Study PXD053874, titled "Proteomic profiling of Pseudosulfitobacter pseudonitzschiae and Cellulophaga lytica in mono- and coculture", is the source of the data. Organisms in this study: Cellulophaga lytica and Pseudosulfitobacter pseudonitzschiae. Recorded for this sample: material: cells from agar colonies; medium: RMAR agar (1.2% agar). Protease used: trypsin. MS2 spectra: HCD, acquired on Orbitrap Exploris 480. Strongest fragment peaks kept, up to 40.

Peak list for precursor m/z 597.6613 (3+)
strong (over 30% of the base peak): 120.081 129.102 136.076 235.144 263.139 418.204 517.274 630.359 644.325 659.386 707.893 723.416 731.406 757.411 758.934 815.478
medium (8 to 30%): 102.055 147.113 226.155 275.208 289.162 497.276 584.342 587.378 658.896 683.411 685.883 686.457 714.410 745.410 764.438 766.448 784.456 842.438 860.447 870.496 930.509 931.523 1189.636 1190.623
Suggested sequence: GAIKDVVTFETLVENR
Certainty: 0.99
Chemical formula: C79H131N21O26
Calculated mass: 1789.9574 Da
Mass error: +2.6 ppm
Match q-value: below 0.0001
Protein match: Large ribosomal subunit protein uL15 (rplO, F0RF11)
Location: 90-105
Protein's organism: Cellulophaga lytica
Order not fixed by the main ion series: G1-V6, N15-R16
Marked peaks: 102.055 = E immonium; 120.081 = F immonium; 289.162 = y2; 418.204 = y3; 517.274 = y4; 584.342 = b6; 630.359 = y5; 683.411 = b7; 731.406 = y6; 766.448 = b8-H2O; 784.456 = b8; 842.438 = y7-H2O; 860.447 = y7; 931.523 = b9